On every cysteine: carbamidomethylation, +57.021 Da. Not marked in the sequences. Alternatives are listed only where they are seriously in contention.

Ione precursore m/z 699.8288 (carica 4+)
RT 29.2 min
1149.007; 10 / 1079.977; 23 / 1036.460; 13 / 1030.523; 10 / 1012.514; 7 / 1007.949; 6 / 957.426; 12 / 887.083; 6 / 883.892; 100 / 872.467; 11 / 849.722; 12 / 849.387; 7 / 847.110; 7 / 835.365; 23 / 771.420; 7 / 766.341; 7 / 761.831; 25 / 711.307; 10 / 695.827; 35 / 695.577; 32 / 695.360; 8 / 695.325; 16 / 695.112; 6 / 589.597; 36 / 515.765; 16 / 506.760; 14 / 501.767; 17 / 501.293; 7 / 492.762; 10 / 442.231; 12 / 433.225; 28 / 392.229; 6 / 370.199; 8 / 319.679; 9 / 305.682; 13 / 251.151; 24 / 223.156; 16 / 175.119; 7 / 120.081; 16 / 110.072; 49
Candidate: HLHIHSGTFPFTCQYCSYGATRR
Estimated confidence: near certain, 99%
Molecular formula: C123H178N38O34S2
Protein match: Zinc finger protein 518A (ZNF518A, Q6AHZ1)
Position in protein: 252-274
Species: Homo sapiens
Peaks accounted for: 110.072 [Imm-H] | 120.081 [Imm-F] | 175.119 [y1+] | 223.156 [a2+] | 251.151 [b2+] | 319.679 [b5++] | 370.199 [b3-H2O+] | 433.225 [b8-H2O++] | 442.231 [b8++] | 501.293 [b4+] | 506.760 [b9-H2O++] | 515.765 [b9++] | 589.597 [y14+++] | 695.325 [prec-H2O++++] | 695.577 [prec-NH3++++] | 695.827 [prec-NH3++++ 13C] | 711.307 [y11++] | 761.831 [y12++] | 835.365 [y13++] | 849.387 [y21+++] | 849.722 [y21+++ 13C] | 883.892 [y14++] | 887.083 [y22+++] | 957.426 [y15++] | 1007.949 [y16++] | 1012.514 [b9-H2O+] | 1030.523 [b9+] | 1036.460 [y17++] | 1079.977 [y18++]

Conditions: The sample was obtained from Homo sapiens. Conditions of this sample: strain: U2OS; material: cells; method: Q Exactive HF; fraction: F6. The protein sample was treated with trypsin for digestion. Peptides were fragmented with HCD.